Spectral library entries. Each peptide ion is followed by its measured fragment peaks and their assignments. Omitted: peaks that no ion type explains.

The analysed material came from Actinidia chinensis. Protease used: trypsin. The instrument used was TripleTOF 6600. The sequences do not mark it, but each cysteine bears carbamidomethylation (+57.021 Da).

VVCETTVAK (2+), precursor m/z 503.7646
129.104/16% y1-H2O; 130.088/19% y1-NH3; 147.110/22% y1;
171.148/66% a2; 199.145/38% b2; 519.313/16% y5;
648.357/9% y6; 808.391/100% y7; 907.443/9% y8
Probability: 99%

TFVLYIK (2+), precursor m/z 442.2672
120.079/4% imm F; 136.076/1% imm Y; 147.114/2% y1;
213.159/1% internal-VL; 221.128/69% a2; 249.125/35% b2;
260.199/3% y2; 348.190/6% b3; 376.225/4% internal-VLY;
423.265/5% y3; 536.342/18% y4; 635.411/100% y5;
782.480/10% y6
Probability: 99%